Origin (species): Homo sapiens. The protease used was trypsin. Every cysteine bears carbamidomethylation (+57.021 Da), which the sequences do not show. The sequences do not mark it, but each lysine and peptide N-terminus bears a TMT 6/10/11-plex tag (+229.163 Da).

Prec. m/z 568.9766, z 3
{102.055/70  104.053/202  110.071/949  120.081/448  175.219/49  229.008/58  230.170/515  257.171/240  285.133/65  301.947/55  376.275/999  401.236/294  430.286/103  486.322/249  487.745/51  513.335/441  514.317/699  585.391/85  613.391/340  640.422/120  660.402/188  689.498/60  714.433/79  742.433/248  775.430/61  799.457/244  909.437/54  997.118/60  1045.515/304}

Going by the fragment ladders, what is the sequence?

In neutral form, the 3+ precursor at m/z 568.9766 has a mass of 1703.908 Da.

y ladder, read from the C-terminal end, beginning with water plus a proton (19.018):
y1 376.275: +357.257 = K(+229.16)
y2 513.335: +137.060 = H
y3 660.402: +147.067 = F
y4 775.430: +115.028 = D
End of the y ladder to MH+: 929.49 = a stretch of undetermined residues

b series (read from the N-terminus; start 1.007, a proton):
b2 401.236: +400.229 = a gap that could be G + N, after taking off the terminal +229.16
b3 514.317: +113.081 = L/I
b4 613.391: +99.074 = V
b5 742.433: +129.042 = E
b6 799.457: +57.024 = G
b8 1045.515: +246.058 = a gap that could be D + M
What remains between the final b ion and the whole peptide (MH+, less water)? 641.39 = a stretch of undetermined residues

Across the two ladders, b 799.457 to the complement of y 775.430: 131.04 = M

The steps fix <gap 400.229>LVEGMDFHK, where a mass stands for residues that they leave open. L stands for leucine or isoleucine, which have the same mass.

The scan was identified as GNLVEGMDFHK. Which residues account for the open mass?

400.229 = (+229.16)-GN (calculated 400.227)
The peptide's calculated mass is 1703.907 Da.

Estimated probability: 0.99
Assignments: 102.055 [immonium E], 104.053 [immonium M], 110.071 [immonium H], 120.081 [immonium F], 230.170 [whole tag], 257.171 [y2++], 285.133 [int FH], 376.275 [y1], 401.236 [b2], 486.322 [a3], 513.335 [y2], 514.317 [b3], 585.391 [a4], 613.391 [b4], 660.402 [y3], 714.433 [a5], 742.433 [b5], 775.430 [y4], 799.457 [b6], 1045.515 [b8]